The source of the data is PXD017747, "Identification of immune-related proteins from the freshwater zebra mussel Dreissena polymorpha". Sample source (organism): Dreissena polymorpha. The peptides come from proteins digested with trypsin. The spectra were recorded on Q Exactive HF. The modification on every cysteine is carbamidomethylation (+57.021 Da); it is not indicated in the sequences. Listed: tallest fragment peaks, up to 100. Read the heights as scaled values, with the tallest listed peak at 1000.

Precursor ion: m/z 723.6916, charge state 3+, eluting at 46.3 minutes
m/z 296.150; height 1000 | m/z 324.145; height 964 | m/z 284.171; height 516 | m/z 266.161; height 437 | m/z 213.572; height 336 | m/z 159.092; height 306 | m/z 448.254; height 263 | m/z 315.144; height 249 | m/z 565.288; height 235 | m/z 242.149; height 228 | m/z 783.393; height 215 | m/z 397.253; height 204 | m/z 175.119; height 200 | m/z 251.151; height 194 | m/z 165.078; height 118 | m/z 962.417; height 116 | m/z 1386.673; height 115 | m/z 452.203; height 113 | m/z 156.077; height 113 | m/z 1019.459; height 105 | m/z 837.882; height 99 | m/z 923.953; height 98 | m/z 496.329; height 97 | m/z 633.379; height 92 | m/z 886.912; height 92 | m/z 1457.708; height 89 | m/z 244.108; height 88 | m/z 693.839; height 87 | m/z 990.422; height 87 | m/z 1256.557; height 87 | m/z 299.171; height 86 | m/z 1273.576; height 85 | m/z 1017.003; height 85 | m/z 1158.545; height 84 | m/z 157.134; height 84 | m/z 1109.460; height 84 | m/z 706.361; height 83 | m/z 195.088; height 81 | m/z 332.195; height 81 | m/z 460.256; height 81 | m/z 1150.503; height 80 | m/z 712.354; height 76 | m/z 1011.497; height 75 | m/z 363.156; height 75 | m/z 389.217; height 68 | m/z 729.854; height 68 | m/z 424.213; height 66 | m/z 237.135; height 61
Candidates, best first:
1. HWGALFALDCNNHHVIHK, probability 99%
Modified residues: only the fixed ones | Molecular formula: C98H141N31O24S | Precursor error: +2.0 ppm | Intensity explained: 72% | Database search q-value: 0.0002 | Neutral mass: 2168.053 Da | Residues whose order the peaks leave open: H1-W2, G3-A4, C10-H13, H17-K18
Ion assignments: {"y(2)": 284.17, "y(3)": 397.25, "y(4)": 496.33, "y(5)": 633.38, "y(9)": 1158.55, "y(10)": 1273.58, "y(11)": 1386.67, "y(11)++": 693.84, "y(12)": 1457.71, "b(2)": 324.15, "b(4)": 452.20, "b(5)": 565.29, "b(6)": 712.35, "b(7)": 783.39, "b(9)": 1011.50, "b(15)++": 886.91, "y(2)-H2O": 266.16, "y(10)-NH3": 1256.56, "b(3)-H2O": 363.16, "a(2)": 296.15, "internal-HV": 237.14, "internal-GAL": 242.15, "internal-WG": 244.11, "internal-IH": 251.15, "internal-WGA": 315.14, "internal-ALF": 332.20, "internal-GALF": 389.22, "immonium W": 159.09}